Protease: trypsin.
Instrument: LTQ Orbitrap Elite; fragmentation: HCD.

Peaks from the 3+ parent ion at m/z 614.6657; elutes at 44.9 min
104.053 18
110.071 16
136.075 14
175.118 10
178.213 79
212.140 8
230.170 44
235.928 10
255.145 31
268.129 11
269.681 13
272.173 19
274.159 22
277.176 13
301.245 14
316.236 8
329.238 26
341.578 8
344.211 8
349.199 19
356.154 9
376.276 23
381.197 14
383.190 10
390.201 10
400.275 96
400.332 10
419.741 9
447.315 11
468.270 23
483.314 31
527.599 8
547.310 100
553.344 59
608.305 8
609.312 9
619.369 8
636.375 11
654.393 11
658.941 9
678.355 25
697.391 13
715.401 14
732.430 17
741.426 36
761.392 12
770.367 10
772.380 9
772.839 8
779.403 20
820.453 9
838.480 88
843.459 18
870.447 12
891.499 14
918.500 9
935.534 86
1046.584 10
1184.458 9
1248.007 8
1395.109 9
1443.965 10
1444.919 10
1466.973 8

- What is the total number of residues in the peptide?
  Residue count: 15.

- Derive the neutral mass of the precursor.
  Applying (m/z − 1.00728) × 3 yields 1840.975 Da.

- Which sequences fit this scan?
  (+229.16)-VAM(+15.99)MTQPPSTPALPR
Certainty: 99%
Alternative assignments: none

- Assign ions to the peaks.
  547.310 (b(3)) | 400.275 (b(2)) | 838.480 (y(8)) | 935.534 (y(9)) | 553.344 (y(5)) | 230.170 (cleaved tag) | 741.426 (y(7)) | 483.314 (b(3)-CH4SO) | 255.145 (y(2)-NH3) | 329.238 (b(1)) | 678.355 (b(4)) | 468.270 (y(9) 2+) | 779.403 (b(5)) | 272.173 (y(2)) | 104.053 (imm. M) | 843.459 (b(6)-CH4SO) | 301.245 (a(1)) | 715.401 (b(5)-CH4SO) | 277.176 (y(5) 2+) | 761.392 (b(5)-H2O) | 654.393 (y(6)) | 636.375 (y(6)-H2O) | 383.190 (int. PPST) | 175.118 (y(1)) | 419.741 (y(8) 2+) | 918.500 (y(9)-NH3)

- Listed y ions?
  y1, y2, y5, y6, y7, y8 and y9.

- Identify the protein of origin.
  Ryanodine receptor 1 (Ryr1, E9PZQ0), residues 1397 to 1411.

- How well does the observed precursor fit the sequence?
  Computed m/z 614.6653, giving +0.6 ppm error.